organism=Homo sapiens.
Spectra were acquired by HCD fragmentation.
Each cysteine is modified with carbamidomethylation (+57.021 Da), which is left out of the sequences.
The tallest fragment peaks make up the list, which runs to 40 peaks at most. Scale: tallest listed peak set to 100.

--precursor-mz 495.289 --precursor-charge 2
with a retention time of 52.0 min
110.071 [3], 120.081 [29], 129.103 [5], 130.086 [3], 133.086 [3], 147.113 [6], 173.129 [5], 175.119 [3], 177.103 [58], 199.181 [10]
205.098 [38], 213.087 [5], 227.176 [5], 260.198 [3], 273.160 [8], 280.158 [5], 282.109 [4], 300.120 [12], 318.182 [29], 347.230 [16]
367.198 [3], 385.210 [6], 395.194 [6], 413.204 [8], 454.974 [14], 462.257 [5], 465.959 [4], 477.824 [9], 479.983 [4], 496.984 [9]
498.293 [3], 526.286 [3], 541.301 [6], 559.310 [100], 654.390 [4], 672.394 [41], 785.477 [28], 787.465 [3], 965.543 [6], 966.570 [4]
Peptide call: GFLLPDSLK 99%
Modifications: none; Formula: C47H76N10O13; Stretches of unproven order: G1-F2
Assignments: 147.11 (y1+); 260.20 (y2+); 347.23 (y3+); 462.26 (y4+); 559.31 (y5+); 280.16 (y5++); 672.39 (y6+); 785.48 (y7+); 205.10 (b2+); 318.18 (b3+); 129.10 (y1-H2O+); 130.09 (y1-NH3+); 541.30 (y5-H2O+); 654.39 (y6-H2O+); 177.10 (a2+); 199.18 (int(LL-CO)); 213.09 (int(PD)); 227.18 (int(LL)); 282.11 (int(PDS-H2O)); 300.12 (int(PDS)); 413.20 (int(LPDS)); 120.08 (immonium F)